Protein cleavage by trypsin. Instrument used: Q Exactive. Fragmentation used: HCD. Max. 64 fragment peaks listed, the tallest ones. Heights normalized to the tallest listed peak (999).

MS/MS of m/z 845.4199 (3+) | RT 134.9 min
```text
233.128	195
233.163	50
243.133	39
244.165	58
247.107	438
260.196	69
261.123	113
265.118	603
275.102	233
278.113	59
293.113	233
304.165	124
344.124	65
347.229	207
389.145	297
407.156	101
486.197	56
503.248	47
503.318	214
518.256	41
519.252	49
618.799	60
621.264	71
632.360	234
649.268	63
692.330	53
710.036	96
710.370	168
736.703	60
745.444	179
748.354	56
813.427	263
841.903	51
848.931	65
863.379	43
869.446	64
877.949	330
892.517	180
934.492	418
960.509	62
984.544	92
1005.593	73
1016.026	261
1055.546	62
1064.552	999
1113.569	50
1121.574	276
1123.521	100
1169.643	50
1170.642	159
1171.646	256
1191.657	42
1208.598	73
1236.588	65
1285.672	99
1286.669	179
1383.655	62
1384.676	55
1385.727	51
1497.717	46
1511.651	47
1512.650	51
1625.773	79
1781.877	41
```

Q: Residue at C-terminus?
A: Lysine, K.

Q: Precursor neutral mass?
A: 2533.238 Da; that is (m/z − 1.00728) times 3.

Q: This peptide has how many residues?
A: 21 amino acid residues.

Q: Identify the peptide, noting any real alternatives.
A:
1) EYNPYLEYRDGELFIEGVSLK, firm, 99%

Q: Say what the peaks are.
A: 233.128 = internal-PY-CO, 243.133 = internal-LE, 260.196 = y2, 261.123 = internal-PY, 265.118 = a2, 275.102 = b2-H2O, 278.113 = internal-YN, 293.113 = b2, 347.229 = y3, 389.145 = b3-H2O, 407.156 = b3, 486.197 = b4-H2O, 503.248 = internal-PYLE, 503.318 = y5, 632.360 = y6, 710.036 = y18+++, 710.370 = y18+++ iso1, 745.444 = y7, 813.427 = y14++, 877.949 = y15++, 892.517 = y8, 934.492 = y16++, 1005.593 = y9, 1016.026 = y17++, 1055.546 = y18-H2O++, 1064.552 = y18++, 1121.574 = y19++, 1191.657 = y11, 1511.651 = b12-H2O, 1512.650 = b12-H2O iso1